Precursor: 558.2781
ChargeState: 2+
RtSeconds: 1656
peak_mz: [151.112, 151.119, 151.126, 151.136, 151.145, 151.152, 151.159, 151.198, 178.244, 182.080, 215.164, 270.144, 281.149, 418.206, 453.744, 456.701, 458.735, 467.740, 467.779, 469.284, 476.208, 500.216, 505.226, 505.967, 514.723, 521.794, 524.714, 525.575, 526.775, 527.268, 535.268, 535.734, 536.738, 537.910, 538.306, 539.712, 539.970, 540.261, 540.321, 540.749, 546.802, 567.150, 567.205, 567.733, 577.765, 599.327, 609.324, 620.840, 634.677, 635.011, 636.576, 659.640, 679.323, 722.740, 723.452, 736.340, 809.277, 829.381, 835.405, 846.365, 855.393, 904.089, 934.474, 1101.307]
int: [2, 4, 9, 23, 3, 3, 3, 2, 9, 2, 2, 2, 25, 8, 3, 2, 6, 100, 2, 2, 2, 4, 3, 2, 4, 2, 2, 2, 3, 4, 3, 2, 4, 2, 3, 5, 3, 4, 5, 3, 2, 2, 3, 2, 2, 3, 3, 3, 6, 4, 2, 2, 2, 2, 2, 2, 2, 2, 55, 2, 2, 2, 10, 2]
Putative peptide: HPQGSTAGVVY (very high, 99%)
Mods: none | Elemental formula: C49H74N14O16 | Calculated monoisotopic mass: 1114.5407 Da | Matched intensity: 53% | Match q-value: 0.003 | Taxon: Homo sapiens | Observed mass: 1114.542 Da | Order taken from the database: H1-S5, T6-G8
Peak identities:
182.08 → y1
281.15 → y2
609.32 → y6
736.34 → b8
835.41 → b9
418.21 → b9²⁺
934.47 → b10
467.74 → b10²⁺
458.74 → b10-H2O²⁺

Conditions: Taxonomy: Homo sapiens. Immunopeptidome study searching for HLA class I ligands derived from upstream open reading frames (uORFs) in malignant and benign tissues to find tumor-associated antigens. This deposit holds only benign CD34-enriched hematopoietic progenitor cells from five donors, each measured in 3 to 5 technical replicate injections. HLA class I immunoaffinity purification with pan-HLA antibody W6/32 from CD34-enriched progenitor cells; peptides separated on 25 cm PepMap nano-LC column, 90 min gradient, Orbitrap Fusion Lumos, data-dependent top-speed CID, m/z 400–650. Recorded for this sample: material: CD34-enriched hematopoietic progenitor cells from mobilized blood; clinical group: benign (no hematological malignancy); extract: HLA class I peptides (W6/32 immunoaffinity); method: nano-LC-MS/MS, Orbitrap Fusion Lumos, CID, positive. The spectra come from peptides that were not subjected to protease digestion. Fragmentation was done with CID.